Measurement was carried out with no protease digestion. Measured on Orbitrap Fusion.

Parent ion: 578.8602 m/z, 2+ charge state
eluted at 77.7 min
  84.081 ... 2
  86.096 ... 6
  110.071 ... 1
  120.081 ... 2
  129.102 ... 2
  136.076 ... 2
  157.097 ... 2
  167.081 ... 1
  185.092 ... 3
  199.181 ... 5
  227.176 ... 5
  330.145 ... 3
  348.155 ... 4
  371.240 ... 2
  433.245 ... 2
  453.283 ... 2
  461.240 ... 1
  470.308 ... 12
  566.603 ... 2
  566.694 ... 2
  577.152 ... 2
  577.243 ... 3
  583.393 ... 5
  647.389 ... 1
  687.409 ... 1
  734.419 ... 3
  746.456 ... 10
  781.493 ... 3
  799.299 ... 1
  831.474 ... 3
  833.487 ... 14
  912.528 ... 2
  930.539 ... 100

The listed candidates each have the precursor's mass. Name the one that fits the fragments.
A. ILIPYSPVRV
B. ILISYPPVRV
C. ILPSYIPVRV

ILPSYIPVRV, option C. Match counts for b and y ions: 4 for A, 4 for B and 7 for C.

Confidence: 99%
Assignments:
86.096 imm(L/I)
136.076 imm(Y)
157.097 int(PS-CO)
167.081 int(PS-H2O)
185.092 int(PS)
199.181 a2+
227.176 b2+
330.145 int(PSY-H2O)
348.155 int(PSY)
453.283 y4-NH3+
461.240 int(LPSY)
470.308 y4+
583.393 y5+
687.409 b6+
746.456 y6+
833.487 y7+
912.528 y8-H2O+
930.539 y8+